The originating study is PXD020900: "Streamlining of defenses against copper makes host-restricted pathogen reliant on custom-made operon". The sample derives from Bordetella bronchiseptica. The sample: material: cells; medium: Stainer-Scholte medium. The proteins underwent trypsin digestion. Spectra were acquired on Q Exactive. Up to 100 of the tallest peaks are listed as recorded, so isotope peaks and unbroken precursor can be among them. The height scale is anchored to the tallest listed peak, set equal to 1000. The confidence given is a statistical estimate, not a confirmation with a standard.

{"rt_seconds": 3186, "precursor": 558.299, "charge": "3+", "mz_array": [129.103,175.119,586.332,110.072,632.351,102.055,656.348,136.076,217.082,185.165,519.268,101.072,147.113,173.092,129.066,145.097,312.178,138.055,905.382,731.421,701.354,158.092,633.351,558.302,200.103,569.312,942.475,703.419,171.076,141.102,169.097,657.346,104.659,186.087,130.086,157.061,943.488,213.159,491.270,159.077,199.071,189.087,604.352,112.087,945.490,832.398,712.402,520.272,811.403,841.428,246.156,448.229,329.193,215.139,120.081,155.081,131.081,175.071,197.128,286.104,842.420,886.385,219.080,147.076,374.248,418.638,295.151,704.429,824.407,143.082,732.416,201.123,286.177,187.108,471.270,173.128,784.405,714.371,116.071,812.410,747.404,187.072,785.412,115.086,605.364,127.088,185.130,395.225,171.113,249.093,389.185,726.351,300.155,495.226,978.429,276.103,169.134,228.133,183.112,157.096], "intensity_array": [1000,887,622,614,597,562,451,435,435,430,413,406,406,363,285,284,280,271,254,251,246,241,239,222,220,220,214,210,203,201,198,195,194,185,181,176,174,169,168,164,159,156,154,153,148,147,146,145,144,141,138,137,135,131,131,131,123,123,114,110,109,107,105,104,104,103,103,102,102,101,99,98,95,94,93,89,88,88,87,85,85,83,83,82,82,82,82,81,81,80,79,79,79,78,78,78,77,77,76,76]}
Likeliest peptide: RYQALVTGQSGTVHR
P(correct): 0.99
Mods: none; Chemical formula: C71H117N25O22; Monoisotopic mass: 1671.8805 Da; Explained intensity: 35%; Backbone bonds with an ion: 10 of 14; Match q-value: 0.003; Protein match: Small ribosomal subunit protein bS6 (rpsF, Q7WL35); Protein's organism: Bordetella bronchiseptica; Precursor neutral mass: 1671.875 Da; Termini: one end was not made by the enzyme
Interpreted peaks: 175.12 (y1+); 110.07 (imm. H); 632.35 (b5+); 656.35 (y6+); 136.08 (imm. Y); 519.27 (b4+); 101.07 (imm. Q); 312.18 (y2+); 731.42 (b6+); 158.09 (y1-NH3+); 633.35 (b5+ isotope); 558.30 (precursor+++); 569.31 (y5+); 942.48 (y9+); 657.35 (y6+ isotope); 491.27 (a4+); 112.09 (imm. R-NH3); 520.27 (b4+ isotope); 841.43 (y8+); 448.23 (b3+); 295.15 (y2-NH3+); 824.41 (y8-NH3+); 784.41 (y7+); 785.41 (y7+ isotope)